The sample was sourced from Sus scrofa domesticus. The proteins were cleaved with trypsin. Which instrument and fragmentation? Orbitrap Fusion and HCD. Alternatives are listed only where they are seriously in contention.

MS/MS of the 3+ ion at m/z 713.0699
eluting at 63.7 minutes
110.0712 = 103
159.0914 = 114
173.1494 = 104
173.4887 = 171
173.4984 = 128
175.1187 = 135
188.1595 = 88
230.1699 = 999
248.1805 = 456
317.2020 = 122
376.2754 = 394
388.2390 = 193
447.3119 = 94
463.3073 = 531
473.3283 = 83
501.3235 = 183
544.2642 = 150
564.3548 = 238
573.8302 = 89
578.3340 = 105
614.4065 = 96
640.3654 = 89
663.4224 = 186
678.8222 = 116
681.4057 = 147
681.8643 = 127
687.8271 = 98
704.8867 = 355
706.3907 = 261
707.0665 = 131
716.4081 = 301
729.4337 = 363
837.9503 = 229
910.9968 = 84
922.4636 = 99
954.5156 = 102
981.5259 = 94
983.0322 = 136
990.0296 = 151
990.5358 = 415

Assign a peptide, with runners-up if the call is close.
[TMT6plex]-SALLDEK[TMT6plex]TDQDSK[TMT6plex] (99%)

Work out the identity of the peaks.
376.2754 = y(1) | 463.3073 = y(2) | 578.3340 = y(3) | 706.3907 = y(4) | 922.4636 = y(6) | 640.3654 = y(7)(2+) | 704.8867 = y(8)(2+) | 910.9968 = y(12)(2+) | 317.2020 = b(1) | 388.2390 = b(2) | 501.3235 = b(3) | 614.4065 = b(4) | 729.4337 = b(5) | 716.4081 = b(9)(2+) | 837.9503 = b(11)(2+) | 473.3283 = a(3) | 707.0665 = prec-18(3+) | 230.1699 = intact tag

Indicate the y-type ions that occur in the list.
y1, y2, y3, y4, y6, y7, y8 and y12.

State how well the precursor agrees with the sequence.
Taking 713.0700 as the calculated m/z, the error equals -0.2 ppm.